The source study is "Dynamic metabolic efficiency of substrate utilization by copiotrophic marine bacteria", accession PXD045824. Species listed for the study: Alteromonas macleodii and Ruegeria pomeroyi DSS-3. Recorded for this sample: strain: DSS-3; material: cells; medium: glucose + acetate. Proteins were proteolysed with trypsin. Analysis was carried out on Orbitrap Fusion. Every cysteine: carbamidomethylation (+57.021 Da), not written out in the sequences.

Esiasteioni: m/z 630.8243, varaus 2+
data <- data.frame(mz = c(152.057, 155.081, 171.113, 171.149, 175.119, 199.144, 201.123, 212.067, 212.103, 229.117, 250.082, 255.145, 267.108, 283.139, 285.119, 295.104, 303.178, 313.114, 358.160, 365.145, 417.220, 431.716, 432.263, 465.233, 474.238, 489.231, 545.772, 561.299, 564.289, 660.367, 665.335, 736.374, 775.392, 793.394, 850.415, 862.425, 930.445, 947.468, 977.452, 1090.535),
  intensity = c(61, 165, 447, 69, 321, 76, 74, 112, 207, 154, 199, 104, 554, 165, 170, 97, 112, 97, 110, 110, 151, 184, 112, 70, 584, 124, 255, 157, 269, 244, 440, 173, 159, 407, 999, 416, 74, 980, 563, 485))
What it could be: {"AVLDSDVEKER": 0.99}
Calculated mass: 1259.6357 Da
Precursor mass error: -1.3 ppm
Intensity explained: 33%
Cleavages seen: 7 of 10
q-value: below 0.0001
From protein: DUF5333 domain-containing protein (SPO2775, Q5LPS4)
Protein positions: 115-125
Neutral mass: 1259.634 Da
Order not shown by the fragments: A1-V2, E8-E10
Ion assignments: 175.119 = y1; 561.299 = y4; 660.367 = y5; 775.392 = y6; 862.425 = y7; 431.716 = y7(2+); 977.452 = y8; 489.231 = y8(2+); 1090.535 = y9; 545.772 = y9(2+); 171.113 = b2